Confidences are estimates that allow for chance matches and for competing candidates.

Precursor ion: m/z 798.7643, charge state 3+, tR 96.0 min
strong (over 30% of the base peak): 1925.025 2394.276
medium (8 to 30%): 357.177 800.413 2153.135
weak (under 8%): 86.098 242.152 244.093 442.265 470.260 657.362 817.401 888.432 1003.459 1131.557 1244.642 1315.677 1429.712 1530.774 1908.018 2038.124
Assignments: Imm-L/I at 86.098 | b2 at 242.152 | int(QD) at 244.093 | b3 at 357.177 | a4 at 442.265 | b4 at 470.260 | y6 at 657.362 | y7 at 817.401 | y8 at 888.432 | y9 at 1003.459 | y10 at 1131.557 | y11 at 1244.642 | y12 at 1315.677 | y13 at 1429.712 | y14 at 1530.774 | b18 at 1908.018 | y18 at 1925.025 | y19 at 2038.124 | y20 at 2153.135 | prec at 2394.276
Peptide call: LQDIPLLATNALKDAC[+57.0215]GLTNPR
Estimated probability: 0.95
Alternative assignments: LQDIPILATNALKDAC[+57.0215]GLTNPR (prob. 0.05)
Modified residues: carbamidomethylation on C16 | Calculated monoisotopic mass: 2393.2737 Da | Share of listed intensity explained: 91% | Bonds covered: 13 of 21 | Precursor neutral mass: 2393.271 Da

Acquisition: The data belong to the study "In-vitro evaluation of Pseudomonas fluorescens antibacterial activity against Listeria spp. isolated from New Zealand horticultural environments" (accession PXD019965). The sample was prepared from Pseudomonas fluorescens. Sample details: material: cells; medium: BHI broth; time: 24 h growth; extract: whole-cell lysate, tryptic digest. Digestion of the proteins employed trypsin. MS instrument: TripleTOF 6600.